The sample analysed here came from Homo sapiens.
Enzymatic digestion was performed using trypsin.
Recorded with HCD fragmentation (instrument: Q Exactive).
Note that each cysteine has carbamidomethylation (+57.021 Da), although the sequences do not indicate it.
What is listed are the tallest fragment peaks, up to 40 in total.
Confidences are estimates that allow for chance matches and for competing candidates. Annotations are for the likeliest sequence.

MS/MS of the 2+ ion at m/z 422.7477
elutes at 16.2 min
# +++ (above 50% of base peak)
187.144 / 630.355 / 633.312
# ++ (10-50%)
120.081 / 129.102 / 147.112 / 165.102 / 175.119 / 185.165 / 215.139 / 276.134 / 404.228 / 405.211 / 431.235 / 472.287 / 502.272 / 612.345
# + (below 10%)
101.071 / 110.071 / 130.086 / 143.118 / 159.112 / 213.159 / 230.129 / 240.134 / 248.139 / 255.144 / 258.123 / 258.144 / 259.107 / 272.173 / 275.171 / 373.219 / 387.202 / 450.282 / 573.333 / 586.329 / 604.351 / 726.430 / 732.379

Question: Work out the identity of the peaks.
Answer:
| m/z | ion |
|---|---|
| 175.119 | y1 +R |
| 272.173 | y2 +P |
| 373.219 | y3 +T |
| 472.287 | y4 +V |
| 630.355 | y6 +GT |
| 215.139 | b2 +TL |
| 255.144 | y2-NH3 |
| 612.345 | y6-H2O |
| 187.144 | a2 |
| 240.134 | internal GTV-H2O |
| 258.144 | internal GTV |

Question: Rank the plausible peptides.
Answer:
#1 TLGTVTPR (0.99)

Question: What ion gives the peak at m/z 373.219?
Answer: The ion at m/z 373.219 is y3, corresponding to the last 3 residues (TPR), charge 1+.

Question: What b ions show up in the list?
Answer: b2.